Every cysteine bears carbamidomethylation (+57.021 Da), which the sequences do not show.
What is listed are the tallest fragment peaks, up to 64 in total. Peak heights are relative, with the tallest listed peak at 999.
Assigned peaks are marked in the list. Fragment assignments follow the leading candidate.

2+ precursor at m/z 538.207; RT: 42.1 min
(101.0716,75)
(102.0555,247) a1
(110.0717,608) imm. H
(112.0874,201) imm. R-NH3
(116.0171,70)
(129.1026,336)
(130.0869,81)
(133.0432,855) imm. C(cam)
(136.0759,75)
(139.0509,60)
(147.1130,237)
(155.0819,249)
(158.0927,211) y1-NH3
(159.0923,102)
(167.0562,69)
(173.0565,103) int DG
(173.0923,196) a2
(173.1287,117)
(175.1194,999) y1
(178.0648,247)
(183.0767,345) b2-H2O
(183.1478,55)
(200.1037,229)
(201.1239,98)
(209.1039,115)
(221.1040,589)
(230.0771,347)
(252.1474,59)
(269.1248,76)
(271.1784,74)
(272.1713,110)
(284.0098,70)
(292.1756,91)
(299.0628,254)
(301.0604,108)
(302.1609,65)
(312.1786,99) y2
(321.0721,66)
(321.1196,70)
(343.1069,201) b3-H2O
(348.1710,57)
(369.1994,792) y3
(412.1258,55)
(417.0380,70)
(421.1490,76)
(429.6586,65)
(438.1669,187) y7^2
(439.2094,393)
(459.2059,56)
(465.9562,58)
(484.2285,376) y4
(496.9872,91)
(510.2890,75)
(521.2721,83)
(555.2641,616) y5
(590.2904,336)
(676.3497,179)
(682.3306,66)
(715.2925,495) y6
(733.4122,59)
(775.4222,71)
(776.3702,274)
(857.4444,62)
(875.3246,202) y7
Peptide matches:
1. EACCADGHR | 99%
PTMs: only the fixed ones; Calculated monoisotopic mass: 1074.3971 Da; Bonds covered: 7 of 8; From protein: Fibulin-1 (FBLN1, P23142); Location: 34-42; Organism: Homo sapiens; Observed mass: 1074.399 Da; Cleavage: one end was not made by the enzyme; Residues the ladder does not order: E1-A2

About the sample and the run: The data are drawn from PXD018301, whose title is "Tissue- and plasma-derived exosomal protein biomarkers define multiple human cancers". Species in the dataset: Homo sapiens and Mus musculus. The study profiles the proteome of exosomes and exomeres from cancer cell lines, tissue explants, plasma and other bodily fluids to find pan-exosome markers and cancer-specific exosomal protein biomarkers. Recorded for this sample: material: exosomes from cell culture supernatant; extract: sequential ultracentrifugation, tryptic digest. Digestion was done with trypsin. How were the ions fragmented? By HCD.